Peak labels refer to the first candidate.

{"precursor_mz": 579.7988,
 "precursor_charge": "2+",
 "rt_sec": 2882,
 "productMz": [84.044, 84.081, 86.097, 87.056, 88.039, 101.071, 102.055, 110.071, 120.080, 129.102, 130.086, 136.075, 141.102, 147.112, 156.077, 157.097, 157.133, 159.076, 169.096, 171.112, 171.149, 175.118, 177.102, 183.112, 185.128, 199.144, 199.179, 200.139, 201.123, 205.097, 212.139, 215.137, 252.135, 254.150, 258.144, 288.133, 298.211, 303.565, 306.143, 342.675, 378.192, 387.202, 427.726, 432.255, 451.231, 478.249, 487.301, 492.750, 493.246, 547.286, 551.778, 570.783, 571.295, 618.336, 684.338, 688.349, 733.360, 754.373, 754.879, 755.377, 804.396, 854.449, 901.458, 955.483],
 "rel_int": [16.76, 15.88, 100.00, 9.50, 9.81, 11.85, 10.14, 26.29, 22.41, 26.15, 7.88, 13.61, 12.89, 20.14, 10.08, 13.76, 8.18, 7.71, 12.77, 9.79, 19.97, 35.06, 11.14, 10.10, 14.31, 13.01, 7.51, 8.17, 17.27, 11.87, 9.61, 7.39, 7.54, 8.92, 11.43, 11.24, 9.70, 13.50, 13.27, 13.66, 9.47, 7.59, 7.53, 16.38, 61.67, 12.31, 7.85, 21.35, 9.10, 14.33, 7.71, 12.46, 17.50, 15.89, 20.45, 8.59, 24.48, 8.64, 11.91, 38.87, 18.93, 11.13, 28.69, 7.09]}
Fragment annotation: y8(2+) 451.231, y1 175.118, y8 901.458, a2 129.102, y6 733.360, y9-H2O(2+) 492.750, y7 804.396, y5 618.336, b2 157.097, b3 258.144, Imm-D 88.039, Imm-N 87.056, y9-NH3(2+) 493.246, y4 487.301
Putative peptide: VGTPADMVNVR
Match confidence: firm, 99%
Calculated mass: 1157.5863 Da; Mass error: -2.8 ppm; Cleavages seen: 7 of 10; Protein match: Mitochondrial dicarboxylate carrier (SLC25A10, A0AAA9TQD3); Organism: Bos taurus; Peptide ends: one end was not made by the enzyme; Order not fixed by the main ion series: V1-G2, V8-V10

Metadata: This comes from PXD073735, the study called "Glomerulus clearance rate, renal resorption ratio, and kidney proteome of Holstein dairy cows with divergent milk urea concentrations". The origin of the sample is Bos taurus. Experimental condition: strain: German Holstein; material: kidney cortex and medulla; medium: total mixed ration, 15% crude protein. Digestion enzyme: trypsin. MS used: Q Exactive HF.